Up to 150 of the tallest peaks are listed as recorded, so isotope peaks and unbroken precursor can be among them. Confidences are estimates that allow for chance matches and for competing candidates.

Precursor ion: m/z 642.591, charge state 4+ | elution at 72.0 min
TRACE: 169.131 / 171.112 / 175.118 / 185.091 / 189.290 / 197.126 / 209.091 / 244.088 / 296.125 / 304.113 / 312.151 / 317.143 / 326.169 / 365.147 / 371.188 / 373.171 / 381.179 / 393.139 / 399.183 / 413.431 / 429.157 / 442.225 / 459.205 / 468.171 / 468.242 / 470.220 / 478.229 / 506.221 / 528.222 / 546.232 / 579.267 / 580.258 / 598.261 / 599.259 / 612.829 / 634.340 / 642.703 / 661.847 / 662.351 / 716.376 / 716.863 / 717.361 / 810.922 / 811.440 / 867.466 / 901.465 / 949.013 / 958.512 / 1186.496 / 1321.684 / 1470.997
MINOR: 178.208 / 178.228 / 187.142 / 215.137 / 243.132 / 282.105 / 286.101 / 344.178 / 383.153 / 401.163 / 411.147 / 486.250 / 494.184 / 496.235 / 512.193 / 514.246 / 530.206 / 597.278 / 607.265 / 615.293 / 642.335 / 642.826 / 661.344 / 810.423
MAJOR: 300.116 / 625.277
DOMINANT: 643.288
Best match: LEMALNYLGIQPTK(gg)EQHQALR
Est. probability: 0.90
Other candidates: none close
PTMs: a diglycine remnant of ubiquitin on K14
Chemical formula: C112H183N33O34S
Monoisotopic mass: 2566.3326 Da
Share of listed intensity explained: 10%
Cleavages seen: 5 of 20
Observed mass: 2566.335 Da
Interpreted peaks:
175.118	y1
612.829	y9²⁺
1321.684	y10
661.344	y10²⁺
810.423	y13²⁺
243.132	b2
716.376	y11-H2O²⁺
716.863	y11-NH3²⁺
215.137	a2
661.847	y10²⁺ isotope
662.351	y10²⁺ 2nd isotope
717.361	y11-NH3²⁺ isotope
810.922	y13²⁺ isotope

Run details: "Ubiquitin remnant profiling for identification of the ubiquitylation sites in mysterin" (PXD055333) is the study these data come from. The sample was taken from Homo sapiens. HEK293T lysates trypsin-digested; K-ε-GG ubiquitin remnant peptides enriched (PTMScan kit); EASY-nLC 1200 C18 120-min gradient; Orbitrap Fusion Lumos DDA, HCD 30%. Recorded for this sample: strain: HEK293T; material: cells; genotype: mysterin RING finger mutant (H4014N) overexpression; extract: K-ε-GG ubiquitin remnant peptide enrichment. The digest was prepared with trypsin. Spectra from Orbitrap Fusion Lumos, fragmentation method HCD.